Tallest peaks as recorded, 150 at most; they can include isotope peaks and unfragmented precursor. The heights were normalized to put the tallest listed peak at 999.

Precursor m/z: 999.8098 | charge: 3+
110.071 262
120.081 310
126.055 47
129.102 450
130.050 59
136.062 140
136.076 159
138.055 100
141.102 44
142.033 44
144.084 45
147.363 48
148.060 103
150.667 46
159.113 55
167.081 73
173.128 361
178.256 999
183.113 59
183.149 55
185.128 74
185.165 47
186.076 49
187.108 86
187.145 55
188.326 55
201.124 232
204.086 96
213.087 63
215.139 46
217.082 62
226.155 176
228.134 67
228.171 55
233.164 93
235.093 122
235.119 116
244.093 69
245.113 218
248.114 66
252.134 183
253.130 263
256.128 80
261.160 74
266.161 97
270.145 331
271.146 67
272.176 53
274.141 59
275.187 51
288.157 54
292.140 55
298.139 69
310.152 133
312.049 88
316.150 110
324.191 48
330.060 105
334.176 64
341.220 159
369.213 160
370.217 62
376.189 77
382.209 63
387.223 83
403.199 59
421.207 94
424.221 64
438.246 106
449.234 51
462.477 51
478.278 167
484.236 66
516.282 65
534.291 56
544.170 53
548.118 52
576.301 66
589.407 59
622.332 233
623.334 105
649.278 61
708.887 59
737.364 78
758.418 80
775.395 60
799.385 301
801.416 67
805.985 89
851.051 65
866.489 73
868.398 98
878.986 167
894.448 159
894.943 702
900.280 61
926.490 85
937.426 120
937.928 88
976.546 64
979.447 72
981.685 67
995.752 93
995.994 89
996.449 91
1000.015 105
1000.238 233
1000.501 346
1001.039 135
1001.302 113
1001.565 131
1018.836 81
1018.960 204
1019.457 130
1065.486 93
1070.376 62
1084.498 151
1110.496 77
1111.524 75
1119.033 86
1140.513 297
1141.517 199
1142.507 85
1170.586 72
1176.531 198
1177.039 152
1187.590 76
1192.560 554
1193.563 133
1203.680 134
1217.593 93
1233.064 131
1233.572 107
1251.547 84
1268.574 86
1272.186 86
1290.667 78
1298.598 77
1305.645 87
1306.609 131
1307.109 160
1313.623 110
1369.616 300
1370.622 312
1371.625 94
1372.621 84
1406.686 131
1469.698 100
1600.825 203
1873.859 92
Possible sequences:
1) LSSVFLDSLYSTDTVTQGSQMN[Deamidated]GSPKPH [90%]
PTMs: deamidation on N22
Explained intensity: 30%
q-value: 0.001
From protein: Sphingosine-1-phosphate lyase 1 (SGPL1, O95470)
Position in protein: 541-568
Protein's organism: Homo sapiens
Annotation:
m/z 253.130: y2
m/z 478.278: y4
m/z 622.332: y6
m/z 737.364: y7
m/z 868.398: y8
m/z 996.449: y9
m/z 1140.513: y11
m/z 1268.574: y12
m/z 1369.616: y13
m/z 201.124: b2
m/z 288.157: b3
m/z 387.223: b4
m/z 534.291: b5
m/z 235.119: y2-18
m/z 1065.486: y10-18
m/z 1251.547: y12-17
m/z 183.113: b2-18
m/z 270.145: b3-18
m/z 369.213: b4-18
m/z 516.282: b5-18
m/z 173.128: a2
m/z 256.128: internal-SSV-18
m/z 274.141: internal-SSV
m/z 298.139: internal-LDS-18
m/z 316.150: internal-LDS
m/z 334.176: internal-SVF
m/z 376.189: internal-FLD
m/z 421.207: internal-SSVF
m/z 110.071: imm. H
m/z 120.081: imm. F
m/z 136.076: imm. Y
m/z 271.146: b3-18 isotope
m/z 370.217: b4-18 isotope
m/z 623.334: y6 isotope
m/z 1141.517: y11 isotope
m/z 1370.622: y13 isotope
m/z 1371.625: y13 2nd isotope
m/z 1372.621: y13 3rd isotope

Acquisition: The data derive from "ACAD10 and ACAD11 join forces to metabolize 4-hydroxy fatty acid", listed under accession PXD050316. Derived from Homo sapiens. Enzyme: Glu-C. Instrument: Orbitrap Fusion Lumos, HCD.